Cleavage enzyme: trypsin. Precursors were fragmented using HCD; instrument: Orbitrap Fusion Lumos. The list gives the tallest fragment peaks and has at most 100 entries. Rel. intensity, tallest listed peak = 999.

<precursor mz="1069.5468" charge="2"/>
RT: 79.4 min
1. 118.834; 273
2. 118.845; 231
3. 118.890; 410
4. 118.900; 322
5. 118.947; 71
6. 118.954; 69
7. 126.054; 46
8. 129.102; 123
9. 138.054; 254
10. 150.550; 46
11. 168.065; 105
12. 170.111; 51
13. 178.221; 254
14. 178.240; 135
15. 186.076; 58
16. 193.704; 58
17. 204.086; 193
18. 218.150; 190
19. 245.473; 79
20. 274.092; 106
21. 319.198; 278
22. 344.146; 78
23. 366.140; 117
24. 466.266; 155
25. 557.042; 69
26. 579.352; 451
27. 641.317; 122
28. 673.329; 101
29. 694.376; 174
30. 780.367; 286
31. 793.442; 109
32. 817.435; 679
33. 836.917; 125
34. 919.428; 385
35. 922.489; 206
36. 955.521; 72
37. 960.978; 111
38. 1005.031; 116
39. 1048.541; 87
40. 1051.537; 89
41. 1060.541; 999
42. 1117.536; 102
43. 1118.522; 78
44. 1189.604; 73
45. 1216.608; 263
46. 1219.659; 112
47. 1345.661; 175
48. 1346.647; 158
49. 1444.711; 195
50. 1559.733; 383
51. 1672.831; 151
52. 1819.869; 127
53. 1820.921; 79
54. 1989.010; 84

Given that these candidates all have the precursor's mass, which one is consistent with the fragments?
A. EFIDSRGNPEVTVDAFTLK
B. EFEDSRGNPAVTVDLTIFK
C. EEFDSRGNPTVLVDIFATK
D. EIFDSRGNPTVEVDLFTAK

Best fit: D
The number of matched b and y ions is 12 for A, 1 for B, 14 for C and 22 for D.

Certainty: 0.99
Assignments:
1060.541: precursor-H2O^2+
817.435: y15^2+
579.352: y5
919.428: b8
1559.733: b14
780.367: b14^2+
319.198: y3
1216.608: b11
922.489: y8
1444.711: b13
218.150: y2
1345.661: b12
694.376: y6
466.266: y4
1672.831: b15
1819.869: b16
836.917: b15^2+
129.102: y1-H2O
641.317: internal-PTVEVD
1005.031: y18^2+
1219.659: y11
960.978: b17^2+
793.442: y7
1117.536: b10
673.329: b12^2+
344.146: internal-EVD